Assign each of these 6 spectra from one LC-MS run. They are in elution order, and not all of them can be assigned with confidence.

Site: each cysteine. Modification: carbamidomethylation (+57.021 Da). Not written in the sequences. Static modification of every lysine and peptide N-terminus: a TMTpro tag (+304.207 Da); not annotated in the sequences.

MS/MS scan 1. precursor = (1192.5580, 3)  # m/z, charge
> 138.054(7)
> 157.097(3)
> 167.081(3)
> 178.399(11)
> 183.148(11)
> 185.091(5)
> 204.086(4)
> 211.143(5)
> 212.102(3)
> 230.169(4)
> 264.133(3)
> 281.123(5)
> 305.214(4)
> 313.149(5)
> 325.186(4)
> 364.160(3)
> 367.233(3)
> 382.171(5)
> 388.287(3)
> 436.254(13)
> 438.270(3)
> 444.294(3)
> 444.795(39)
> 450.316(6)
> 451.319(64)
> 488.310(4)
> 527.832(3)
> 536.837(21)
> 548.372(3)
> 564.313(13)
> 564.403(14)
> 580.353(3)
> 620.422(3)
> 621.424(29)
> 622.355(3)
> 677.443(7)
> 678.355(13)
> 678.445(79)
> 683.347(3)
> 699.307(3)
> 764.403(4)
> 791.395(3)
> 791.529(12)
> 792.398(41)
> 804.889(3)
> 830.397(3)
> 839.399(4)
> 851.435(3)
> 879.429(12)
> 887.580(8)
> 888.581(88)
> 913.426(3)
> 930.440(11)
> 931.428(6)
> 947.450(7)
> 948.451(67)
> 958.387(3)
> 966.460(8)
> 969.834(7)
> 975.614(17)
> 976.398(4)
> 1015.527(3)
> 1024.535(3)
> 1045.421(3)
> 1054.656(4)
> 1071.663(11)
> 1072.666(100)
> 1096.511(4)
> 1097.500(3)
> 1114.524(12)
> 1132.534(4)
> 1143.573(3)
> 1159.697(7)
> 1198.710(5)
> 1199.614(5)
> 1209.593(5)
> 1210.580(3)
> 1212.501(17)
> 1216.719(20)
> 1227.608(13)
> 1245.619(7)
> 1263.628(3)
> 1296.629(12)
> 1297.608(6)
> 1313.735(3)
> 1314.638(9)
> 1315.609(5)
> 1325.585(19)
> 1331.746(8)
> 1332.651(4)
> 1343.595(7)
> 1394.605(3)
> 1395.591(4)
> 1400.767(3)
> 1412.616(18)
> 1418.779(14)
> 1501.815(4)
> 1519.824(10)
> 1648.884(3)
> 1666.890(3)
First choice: MQNNSS[Phospho]PSISPNTS[Phospho]FTSDGSPSPLGGIK - 35% / MQNNSS[Phospho]PSIS[Phospho]PNTSFTSDGSPSPLGGIK - 20% / MQNNSS[Phospho]PSISPNT[Phospho]SFTSDGSPSPLGGIK - 15% / MQNNSSPS[Phospho]ISPNTS[Phospho]FTSDGSPSPLGGIK - 10%
Taxon: Homo sapiens
Peak labels under the best match: 157.10 is int PS-CO; 167.08 is int PS-H2O; 183.15 is int PL-CO; 185.09 is int PS; 211.14 is int PL; 212.10 is int PN; 305.21 is cleaved tag; 313.15 is int PNT; 325.19 is int PLGG; 436.25 is b1+; 438.27 is int PLGGI; 444.80 is y6++; 451.32 is y1+; 488.31 is y7++; 527.83 is y8-H2O++; 536.84 is y8++; 564.31 is b2+; 564.40 is y2+; 580.35 is y9++; 621.42 is y3+; 678.36 is b3+; 678.45 is y4+; 764.40 is a4+; 791.53 is y5+; 792.40 is b4+; 851.44 is a5+; 879.43 is b5+; 888.58 is y6+; 948.45 is b6-H3PO4+; 975.61 is y7+; 1024.54 is y18-H3PO4++; 1054.66 is y8-H2O+; 1072.67 is y8+; 1132.53 is b8-H3PO4+; 1159.70 is y9+; 1198.71 is y10-H2O+; 1212.50 is b8-H2O+; 1216.72 is y10+; 1245.62 is b9-H3PO4+; 1313.74 is y11-H2O+; 1315.61 is a9+; 1325.59 is b9-H2O+; 1331.75 is y11+; 1332.65 is b10-H3PO4+; 1343.60 is b9+; 1400.77 is y12-H2O+; 1412.62 is b10-H2O+; 1418.78 is y12+; 1501.82 is y13-H2O+; 1519.82 is y13+; 1648.88 is y14-H2O+; 1666.89 is y14+

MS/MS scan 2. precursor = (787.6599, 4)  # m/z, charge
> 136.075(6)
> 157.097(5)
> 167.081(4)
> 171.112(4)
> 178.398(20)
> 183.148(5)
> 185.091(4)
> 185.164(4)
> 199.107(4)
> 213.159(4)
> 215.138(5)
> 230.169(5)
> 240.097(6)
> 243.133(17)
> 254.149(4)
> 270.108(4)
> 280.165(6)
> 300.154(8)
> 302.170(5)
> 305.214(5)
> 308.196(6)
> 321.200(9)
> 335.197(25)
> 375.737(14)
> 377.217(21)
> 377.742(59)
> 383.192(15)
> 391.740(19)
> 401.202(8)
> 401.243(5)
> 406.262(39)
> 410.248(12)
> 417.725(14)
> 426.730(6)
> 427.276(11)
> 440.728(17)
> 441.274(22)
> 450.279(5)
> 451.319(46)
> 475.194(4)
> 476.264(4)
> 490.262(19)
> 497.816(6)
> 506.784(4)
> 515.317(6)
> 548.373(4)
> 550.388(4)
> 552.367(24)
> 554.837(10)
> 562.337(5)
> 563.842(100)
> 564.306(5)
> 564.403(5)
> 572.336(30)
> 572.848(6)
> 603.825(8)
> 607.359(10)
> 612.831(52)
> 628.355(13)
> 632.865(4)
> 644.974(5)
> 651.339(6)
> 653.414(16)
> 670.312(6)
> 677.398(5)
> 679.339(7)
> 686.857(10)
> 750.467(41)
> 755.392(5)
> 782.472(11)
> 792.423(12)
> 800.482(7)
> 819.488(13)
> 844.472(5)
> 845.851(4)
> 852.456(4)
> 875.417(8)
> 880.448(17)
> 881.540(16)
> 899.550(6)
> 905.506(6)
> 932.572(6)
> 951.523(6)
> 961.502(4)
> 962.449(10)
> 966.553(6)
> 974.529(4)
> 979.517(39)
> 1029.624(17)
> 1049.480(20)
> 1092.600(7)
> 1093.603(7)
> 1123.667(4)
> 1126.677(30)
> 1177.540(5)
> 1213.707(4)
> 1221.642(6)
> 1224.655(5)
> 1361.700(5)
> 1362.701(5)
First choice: TPS[Phospho]PLVLEGTIEQSSPPLS[Phospho]PTTK - 99%
Modified residues: phosphorylation on S3 and phosphorylation on S19
Calculated monoisotopic mass: 3146.6050 Da
Bonds covered: 12 of 22
Taxon: Homo sapiens
Peak labels: 157.10 is int SP-CO; 167.08 is int SP-H2O; 171.11 is int PT-CO; 185.09 is int SP; 185.16 is int LV-CO; 199.11 is int PT; 213.16 is int LV; 215.14 is int TI; 243.13 is int LE; 300.15 is int LEG; 305.21 is cleaved tag; 308.20 is int PPL; 375.74 is y4++; 401.20 is int LEGT; 406.26 is b1+; 410.25 is y5-H3PO4++; 451.32 is y1+; 475.19 is int PS[Phospho]PL; 515.32 is y7-H3PO4++; 552.37 is y2+; 563.84 is y8-H3PO4++; 564.31 is y7++; 572.34 is b3-H3PO4+; 603.83 is y8-H2O++; 607.36 is y9-H3PO4++; 612.83 is y8++; 653.41 is y3+; 670.31 is b3+; 750.47 is y4+; 782.47 is b5-H3PO4+; 819.49 is y5-H3PO4+; 852.46 is a5+; 880.45 is b5+; 881.54 is b6-H3PO4+; 932.57 is y6-H3PO4+; 951.52 is a6+; 961.50 is b6-H2O+; 979.52 is b6+; 1029.62 is y7-H3PO4+; 1092.60 is b7+; 1093.60 is b7+ M+1; 1123.67 is b8-H3PO4+; 1126.68 is y8-H3PO4+; 1213.71 is y9-H3PO4+; 1221.64 is b8+; 1224.66 is y8+; 1361.70 is b10-H2O+; 1362.70 is b10-H2O+ M+1

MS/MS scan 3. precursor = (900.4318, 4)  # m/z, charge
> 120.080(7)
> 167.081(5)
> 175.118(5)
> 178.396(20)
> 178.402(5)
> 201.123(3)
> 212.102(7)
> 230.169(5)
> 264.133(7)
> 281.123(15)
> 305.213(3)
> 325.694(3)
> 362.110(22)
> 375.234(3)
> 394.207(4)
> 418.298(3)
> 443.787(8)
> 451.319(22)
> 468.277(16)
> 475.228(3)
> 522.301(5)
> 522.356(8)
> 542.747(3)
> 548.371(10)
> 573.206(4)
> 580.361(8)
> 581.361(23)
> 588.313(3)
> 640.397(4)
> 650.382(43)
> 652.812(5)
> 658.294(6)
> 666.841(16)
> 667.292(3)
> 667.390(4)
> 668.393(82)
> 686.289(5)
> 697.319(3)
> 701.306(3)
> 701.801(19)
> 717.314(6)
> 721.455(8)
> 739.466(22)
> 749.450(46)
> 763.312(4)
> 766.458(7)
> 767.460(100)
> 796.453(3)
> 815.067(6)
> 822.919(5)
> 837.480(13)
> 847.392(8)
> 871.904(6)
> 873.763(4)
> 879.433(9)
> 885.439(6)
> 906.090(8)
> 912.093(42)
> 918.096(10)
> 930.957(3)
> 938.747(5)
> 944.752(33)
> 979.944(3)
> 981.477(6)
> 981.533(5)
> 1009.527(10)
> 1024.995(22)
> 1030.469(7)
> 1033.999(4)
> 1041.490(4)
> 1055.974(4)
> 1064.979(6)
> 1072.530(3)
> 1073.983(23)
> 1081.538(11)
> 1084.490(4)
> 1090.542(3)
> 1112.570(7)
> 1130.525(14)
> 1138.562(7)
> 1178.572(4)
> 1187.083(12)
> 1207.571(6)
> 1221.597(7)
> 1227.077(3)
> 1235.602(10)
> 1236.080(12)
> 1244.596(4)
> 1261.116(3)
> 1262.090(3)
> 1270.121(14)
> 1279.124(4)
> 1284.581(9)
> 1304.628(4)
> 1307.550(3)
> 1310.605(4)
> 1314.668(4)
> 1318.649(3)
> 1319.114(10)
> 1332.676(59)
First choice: YLSVPPS[Phospho]PNISTSESRS[Phospho]PPEGDTTLFLSR - 90% / YLSVPPS[Phospho]PNISTSES[Phospho]RSPPEGDTTLFLSR - 5%
Modified residues: phosphorylation on S7 and phosphorylation on S17
Calculated monoisotopic mass: 3597.6966 Da
Bonds covered: 17 of 28
Taxon: Homo sapiens
Peak labels under the best match: 120.08 is imm. F; 175.12 is y1+; 201.12 is int LS; 212.10 is int PN; 305.21 is cleaved tag; 362.11 is int PPS[Phospho]; 375.23 is y3+; 468.28 is b1+; 522.30 is y4+; 573.21 is int PPS[Phospho]PN; 581.36 is b2+; 640.40 is a3+; 650.38 is b3-H2O+; 666.84 is y12++; 668.39 is b3+; 686.29 is int PPS[Phospho]PNI; 739.47 is a4+; 749.45 is b4-H2O+; 767.46 is b4+; 822.92 is y15-H3PO4++; 837.48 is y7+; 871.90 is y15++; 930.96 is y17-H3PO4++; 944.75 is y25+++; 979.94 is y17++; 981.48 is y18-H3PO4++; 1009.53 is y9+; 1025.00 is y19-H3PO4++; 1030.47 is y18++; 1064.98 is y19-H2O++; 1073.98 is y19++; 1081.54 is y20-H3PO4++; 1130.53 is y20++; 1138.56 is y10+; 1187.08 is y22-H3PO4++; 1227.08 is y22-H2O++; 1236.08 is y22++; 1314.67 is y12-H2O+; 1319.11 is y24-H3PO4++; 1332.68 is y12+

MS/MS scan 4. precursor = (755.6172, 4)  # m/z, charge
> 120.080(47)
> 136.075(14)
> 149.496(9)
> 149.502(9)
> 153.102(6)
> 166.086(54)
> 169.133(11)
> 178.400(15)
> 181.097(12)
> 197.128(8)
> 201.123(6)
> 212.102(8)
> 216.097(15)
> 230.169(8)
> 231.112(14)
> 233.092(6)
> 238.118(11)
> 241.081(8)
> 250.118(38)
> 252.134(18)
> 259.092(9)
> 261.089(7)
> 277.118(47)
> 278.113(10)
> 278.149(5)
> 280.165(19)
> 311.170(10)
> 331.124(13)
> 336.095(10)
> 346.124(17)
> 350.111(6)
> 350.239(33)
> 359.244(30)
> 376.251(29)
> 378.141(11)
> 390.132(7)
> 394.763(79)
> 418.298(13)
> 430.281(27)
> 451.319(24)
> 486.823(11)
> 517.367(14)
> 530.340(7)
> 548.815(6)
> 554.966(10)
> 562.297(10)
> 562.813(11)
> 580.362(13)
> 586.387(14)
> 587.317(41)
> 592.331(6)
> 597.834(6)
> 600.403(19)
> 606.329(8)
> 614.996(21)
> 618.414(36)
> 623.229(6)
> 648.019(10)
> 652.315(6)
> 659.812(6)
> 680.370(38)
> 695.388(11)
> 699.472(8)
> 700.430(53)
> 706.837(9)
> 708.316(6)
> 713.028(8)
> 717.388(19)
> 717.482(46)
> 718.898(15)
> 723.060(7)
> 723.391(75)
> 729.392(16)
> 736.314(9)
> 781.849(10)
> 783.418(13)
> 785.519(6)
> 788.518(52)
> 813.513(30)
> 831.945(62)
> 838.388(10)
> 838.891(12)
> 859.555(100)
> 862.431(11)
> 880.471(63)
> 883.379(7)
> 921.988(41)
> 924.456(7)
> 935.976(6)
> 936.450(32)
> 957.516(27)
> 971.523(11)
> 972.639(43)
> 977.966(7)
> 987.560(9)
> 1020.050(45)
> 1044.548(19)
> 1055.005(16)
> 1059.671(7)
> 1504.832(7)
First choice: IVTVAAISQDSNPAT[Phospho]PNVSTNMEEF - 35% / IVTVAAISQDSNPATPNVS[Phospho]TNMEEF - 25% / IVTVAAISQDS[Phospho]NPATPNVSTNMEEF - 15% / IVTVAAISQDSNPATPNVST[Phospho]NMEEF - 10%
Taxon: Homo sapiens
Peak labels under the best match: 120.08 is imm. F; 166.09 is y1+; 277.12 is y2-H2O+; 311.17 is int PNV; 331.12 is int SQD; 350.11 is int PAT[Phospho]; 390.13 is int MEE; 418.30 is b1+; 517.37 is b2+; 600.40 is b3-H2O+; 618.41 is b3+; 699.47 is b4-H2O+; 717.48 is b4+; 788.52 is b5+; 859.56 is b6+; 972.64 is b7+; 1059.67 is b8+

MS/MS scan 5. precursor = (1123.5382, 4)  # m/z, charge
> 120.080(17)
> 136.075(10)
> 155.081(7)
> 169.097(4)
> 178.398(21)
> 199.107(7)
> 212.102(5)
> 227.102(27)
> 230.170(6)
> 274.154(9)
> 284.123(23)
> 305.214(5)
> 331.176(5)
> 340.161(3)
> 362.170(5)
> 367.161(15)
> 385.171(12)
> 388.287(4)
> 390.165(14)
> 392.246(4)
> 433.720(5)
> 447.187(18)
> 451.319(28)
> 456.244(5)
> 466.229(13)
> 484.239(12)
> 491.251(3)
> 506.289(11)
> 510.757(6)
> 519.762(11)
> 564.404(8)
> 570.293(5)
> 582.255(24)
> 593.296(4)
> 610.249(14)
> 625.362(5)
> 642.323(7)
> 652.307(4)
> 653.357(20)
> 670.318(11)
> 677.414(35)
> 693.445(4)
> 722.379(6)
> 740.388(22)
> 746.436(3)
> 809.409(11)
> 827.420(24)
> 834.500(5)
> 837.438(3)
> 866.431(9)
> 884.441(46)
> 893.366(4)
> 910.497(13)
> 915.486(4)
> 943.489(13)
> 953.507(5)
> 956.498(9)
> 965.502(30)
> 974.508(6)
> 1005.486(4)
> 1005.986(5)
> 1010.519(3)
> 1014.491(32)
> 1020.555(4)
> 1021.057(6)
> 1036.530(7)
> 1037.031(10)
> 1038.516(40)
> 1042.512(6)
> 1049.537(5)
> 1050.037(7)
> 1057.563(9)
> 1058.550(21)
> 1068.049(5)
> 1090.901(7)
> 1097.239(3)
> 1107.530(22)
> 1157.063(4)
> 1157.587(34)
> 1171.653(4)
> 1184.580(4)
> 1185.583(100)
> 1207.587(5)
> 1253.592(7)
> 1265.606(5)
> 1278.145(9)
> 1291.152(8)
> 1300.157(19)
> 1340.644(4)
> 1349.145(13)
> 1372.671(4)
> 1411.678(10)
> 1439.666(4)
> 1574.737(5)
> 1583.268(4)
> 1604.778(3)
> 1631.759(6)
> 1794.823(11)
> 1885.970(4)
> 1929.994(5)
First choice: SNFSSGPGFPEYGYPADTVWPAMEQVSSRPTS[Phospho]PEK - 95%
Modified residues: phosphorylation on S32
Calculated monoisotopic mass: 4490.1063 Da
Bonds covered: 21 of 34
Taxon: Homo sapiens
Peak labels: 120.08 is imm. F; 136.08 is imm. Y; 155.08 is int GP; 169.10 is int PA; 199.11 is int PT; 212.10 is int GPG; 227.10 is int PE; 284.12 is int PAD; 305.21 is cleaved tag; 385.17 is int PADT; 390.17 is int PEY; 392.25 is b1+; 447.19 is int PEYG; 451.32 is y1+; 484.24 is int PADTV; 491.25 is y10+++; 506.29 is b2+; 610.25 is int PEYGY; 625.36 is a3+; 653.36 is b3+; 670.32 is int PADTVW; 677.41 is y3+; 722.38 is b4-H2O+; 740.39 is b4+; 746.44 is y4-H3PO4+; 809.41 is b5-H2O+; 827.42 is b5+; 866.43 is b6-H2O+; 884.44 is b6+; 965.50 is y15-H3PO4++; 1005.49 is y15-H2O++; 1005.99 is y15-NH3++; 1010.52 is a8+; 1014.49 is y15++; 1038.52 is b8+; 1042.51 is y6+; 1058.55 is y16-H3PO4++; 1107.53 is y16++; 1157.06 is y17++; 1157.59 is a9+; 1185.58 is b9+; 1207.59 is y18++; 1265.61 is b10-NH3+; 1300.16 is y21-H3PO4++; 1340.64 is y21-NH3++; 1349.15 is y21++; 1372.67 is y9+; 1411.68 is b11+; 1574.74 is b12+; 1604.78 is y26-H3PO4++; 1631.76 is b13+; 1794.82 is b14+; 1929.99 is y15-H3PO4+

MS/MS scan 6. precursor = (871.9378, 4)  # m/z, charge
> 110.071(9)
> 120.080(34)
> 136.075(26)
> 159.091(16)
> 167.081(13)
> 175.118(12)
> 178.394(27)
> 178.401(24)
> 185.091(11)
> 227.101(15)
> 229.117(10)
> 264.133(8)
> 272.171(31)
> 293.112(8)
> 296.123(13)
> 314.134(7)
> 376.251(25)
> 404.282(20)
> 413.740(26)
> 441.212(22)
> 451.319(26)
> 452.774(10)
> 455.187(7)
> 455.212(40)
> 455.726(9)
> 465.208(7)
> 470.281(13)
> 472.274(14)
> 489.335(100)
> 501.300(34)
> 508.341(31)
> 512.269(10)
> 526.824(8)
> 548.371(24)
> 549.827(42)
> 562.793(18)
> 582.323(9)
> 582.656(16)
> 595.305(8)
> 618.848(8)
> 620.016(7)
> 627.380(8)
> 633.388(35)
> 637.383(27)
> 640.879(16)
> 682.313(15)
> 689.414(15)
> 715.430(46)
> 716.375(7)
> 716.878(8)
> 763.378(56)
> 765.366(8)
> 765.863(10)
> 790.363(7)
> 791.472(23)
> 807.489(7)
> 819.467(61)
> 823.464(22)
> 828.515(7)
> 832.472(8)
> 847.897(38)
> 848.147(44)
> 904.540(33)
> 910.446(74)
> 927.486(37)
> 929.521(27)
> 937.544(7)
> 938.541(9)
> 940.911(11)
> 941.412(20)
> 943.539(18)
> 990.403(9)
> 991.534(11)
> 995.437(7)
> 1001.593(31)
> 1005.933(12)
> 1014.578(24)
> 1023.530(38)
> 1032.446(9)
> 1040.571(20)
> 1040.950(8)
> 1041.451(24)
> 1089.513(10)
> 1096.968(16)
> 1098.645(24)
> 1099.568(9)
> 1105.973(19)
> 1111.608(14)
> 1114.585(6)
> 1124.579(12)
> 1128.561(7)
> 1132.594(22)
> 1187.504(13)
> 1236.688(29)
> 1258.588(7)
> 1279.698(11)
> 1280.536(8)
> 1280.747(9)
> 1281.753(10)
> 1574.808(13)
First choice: VLGDHLLLDPTHELPPYT[Phospho]PPPM[Oxidation]LS[Phospho]PVR - 70% / VLGDHLLLDPTHELPPY[Phospho]TPPPM[Oxidation]LS[Phospho]PVR - 20%
Taxon: Homo sapiens
Peak labels under the best match: 110.07 is imm. H; 136.08 is imm. Y; 175.12 is y1+; 404.28 is b1+; 413.74 is b5++; 470.28 is b6++; 526.82 is b7++; 582.32 is b13+++; 582.66 is b13+++ M+1; 620.02 is b14+++; 640.88 is b9++; 689.41 is b4+; 765.37 is y13-H3PO4++; 765.86 is y13-H3PO4++ M+1; 929.52 is b14++; 991.53 is y9-H3PO4+; 995.44 is y16-NH3++; 1089.51 is y9+; 1280.75 is b9+; 1281.75 is b9+ M+1

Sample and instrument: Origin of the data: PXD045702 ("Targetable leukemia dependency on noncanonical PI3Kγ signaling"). Biological source: Homo sapiens. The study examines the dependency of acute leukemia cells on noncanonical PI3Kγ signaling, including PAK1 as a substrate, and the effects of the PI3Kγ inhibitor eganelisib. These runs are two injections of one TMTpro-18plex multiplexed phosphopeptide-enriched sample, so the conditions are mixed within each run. Recorded for this sample: extract: phosphopeptide enrichment (Fe-NTA). Protein digestion was performed with trypsin. Fragmentation was carried out by HCD, with Orbitrap Fusion Lumos as the instrument.